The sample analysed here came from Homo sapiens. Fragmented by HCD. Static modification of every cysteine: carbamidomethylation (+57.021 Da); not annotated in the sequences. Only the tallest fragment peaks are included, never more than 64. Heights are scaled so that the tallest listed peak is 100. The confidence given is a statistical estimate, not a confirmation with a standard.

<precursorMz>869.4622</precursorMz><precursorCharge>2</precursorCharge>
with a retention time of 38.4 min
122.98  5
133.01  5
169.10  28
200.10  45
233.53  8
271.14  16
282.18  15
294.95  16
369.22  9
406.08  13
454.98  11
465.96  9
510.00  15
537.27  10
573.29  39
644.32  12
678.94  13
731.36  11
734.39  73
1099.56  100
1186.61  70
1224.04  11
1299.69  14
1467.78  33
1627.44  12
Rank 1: AQAPALSPSLASAPEEAK
Assignment confidence: 90%
PTMs: none
Monoisotopic mass: 1736.8945 Da
Mass error: +8.8 ppm
Source protein: tRNA (guanine(27)-N(2))-dimethyltransferase (TRMT1L, Q7Z2T5)
Position in protein: 60-77
Order not shown by the fragments: A1-Q2, P4-A5, P8-A11, P14-K18
What each peak is:
* 169.10 = int(AP)
* 200.10 = b2
* 271.14 = b3
* 282.18 = int(PAL)
* 369.22 = int(PALS)
* 573.29 = y5
* 644.32 = y6
* 731.36 = y7
* 734.39 = y15(2+)
* 1099.56 = y11
* 1186.61 = y12
* 1299.69 = y13
* 1467.78 = y15